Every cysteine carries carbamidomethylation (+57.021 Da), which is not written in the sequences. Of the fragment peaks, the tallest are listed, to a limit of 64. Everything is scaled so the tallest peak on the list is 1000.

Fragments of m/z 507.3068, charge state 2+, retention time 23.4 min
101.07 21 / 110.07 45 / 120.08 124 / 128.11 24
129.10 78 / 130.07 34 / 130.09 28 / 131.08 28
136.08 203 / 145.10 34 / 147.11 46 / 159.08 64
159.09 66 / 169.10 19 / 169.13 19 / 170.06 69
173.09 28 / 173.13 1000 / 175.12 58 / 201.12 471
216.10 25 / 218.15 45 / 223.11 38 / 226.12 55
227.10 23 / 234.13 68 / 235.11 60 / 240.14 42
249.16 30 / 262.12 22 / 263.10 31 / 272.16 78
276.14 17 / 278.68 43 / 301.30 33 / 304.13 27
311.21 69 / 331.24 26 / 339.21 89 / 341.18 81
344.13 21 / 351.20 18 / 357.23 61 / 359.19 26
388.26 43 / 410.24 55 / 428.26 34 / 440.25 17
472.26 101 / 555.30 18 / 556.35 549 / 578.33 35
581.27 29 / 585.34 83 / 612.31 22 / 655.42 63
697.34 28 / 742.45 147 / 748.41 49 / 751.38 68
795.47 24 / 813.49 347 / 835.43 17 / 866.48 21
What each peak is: 147.11 = y1, 218.15 = y2, 331.24 = y3, 388.26 = y4, 556.35 = y6, 278.68 = y6(2+), 655.42 = y7, 742.45 = y8, 813.49 = y9, 201.12 = b2, 272.16 = b3, 359.19 = b4, 129.10 = y1-H2O, 130.09 = y1-NH3, 341.18 = b4-H2O, 440.25 = b5-H2O, 173.13 = a2, 131.08 = int AS-CO, 159.08 = int AS, 169.10 = int PA, 226.12 = int PAG, 339.21 = int PAGI
Candidate peptides:
1. SLASVPAGIAK: 99%
Molecular formula: C45H80N12O14 | Calculated mass: 1012.5917 Da | Share of listed intensity explained: 64% | Bonds covered: 8 of 10 | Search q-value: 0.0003 | Organism: Homo sapiens | Observed mass: 1012.599 Da | Order not fixed by the main ion series: S1-L2, P6-A7

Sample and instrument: The sample was taken from Homo sapiens. Sample conditions: material: explant culture medium; clinical group: normal (Collins grade 0-1); treatment: mechanical injury + TNF-alpha/IL-6/sIL-6R; dose: 60% strain impact; 25 ng/mL TNF-alpha + 50 ng/mL IL-6 + 250 ng/mL sIL-6R; time: pooled medium days 3-21; medium: low-glucose phenol red-free DMEM. Enzymatic digestion was performed using trypsin. For these measurements the instrument was Q Exactive HF-X and fragmentation was done by HCD.